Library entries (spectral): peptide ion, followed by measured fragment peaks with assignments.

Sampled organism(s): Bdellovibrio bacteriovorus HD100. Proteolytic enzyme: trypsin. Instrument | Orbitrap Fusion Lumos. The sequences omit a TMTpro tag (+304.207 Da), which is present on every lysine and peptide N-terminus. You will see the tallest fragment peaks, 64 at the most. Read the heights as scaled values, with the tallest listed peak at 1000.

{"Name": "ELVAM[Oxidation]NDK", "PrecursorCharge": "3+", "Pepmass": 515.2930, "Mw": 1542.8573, "peak_mz": [138.055, 202.053, 214.692, 220.153, 226.814, 226.830, 305.213, 323.672, 323.708, 341.111, 373.704, 388.289, 405.705, 409.259, 434.256, 442.273, 451.320, 508.657, 519.345, 547.287, 547.341, 566.348, 582.320, 618.416, 628.400, 646.341, 646.408, 663.363, 680.391, 681.385, 714.359, 717.445, 745.277, 887.410, 1000.642], "rel_int": [101, 58, 37, 35, 488, 436, 229, 49, 36, 50, 42, 127, 44, 61, 595, 40, 514, 40, 91, 54, 1000, 199, 293, 100, 44, 84, 634, 127, 230, 53, 39, 354, 68, 271, 42], "assignment": ["", "", "", "", "", "", "cleaved tag", "", "", "", "", "", "y4-NH3(2+)", "", "b1", "", "y1", "", "a2", "", "b2", "y2", "", "a3", "b3-H2O", "", "b3", "y3-NH3", "y3", "", "", "b4", "", "", ""]}
Probability correct: 0.99

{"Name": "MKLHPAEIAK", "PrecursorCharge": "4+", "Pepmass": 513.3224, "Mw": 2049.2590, "peak_mz": [110.071, 226.814, 226.830, 232.177, 233.180, 281.177, 290.184, 295.174, 298.139, 305.213, 323.225, 364.239, 373.238, 373.571, 380.226, 383.228, 388.287, 429.600, 434.781, 451.319, 452.282, 472.614, 477.326, 490.824, 491.323, 494.268, 522.356, 545.855, 550.387, 559.351, 559.853, 589.341, 628.353, 630.378, 630.716, 635.438, 643.899, 664.434, 688.903, 689.400, 694.420, 708.420, 745.344, 746.472, 764.482, 772.436, 778.470, 793.501, 801.457, 818.468, 821.502, 835.507, 864.496, 865.499, 929.564, 930.569, 932.573, 935.580, 957.566, 958.561, 962.585, 1217.689, 1471.465], "rel_int": [335, 111, 82, 44, 49, 92, 22, 236, 268, 118, 34, 197, 50, 252, 71, 39, 88, 178, 324, 775, 262, 297, 205, 132, 956, 113, 670, 422, 90, 96, 1000, 242, 43, 64, 89, 156, 39, 39, 61, 74, 37, 94, 26, 59, 206, 40, 36, 22, 23, 43, 63, 135, 29, 44, 51, 81, 91, 30, 62, 84, 36, 18, 17], "assignment": ["H immonium", "", "", "", "", "", "", "", "internal-PAE", "cleaved tag", "", "", "", "b4(3+)", "", "", "", "b6(3+)", "b2(2+)", "y1", "", "b7(3+)", "", "", "b3(2+)", "", "y2", "", "", "", "b4(2+)", "", "", "", "", "y3", "b6(2+)", "", "", "", "", "b7(2+)", "", "y4-H2O", "y4", "", "", "", "", "", "", "", "", "", "", "", "y6", "", "", "", "", "", ""]}
Probability correct: 0.99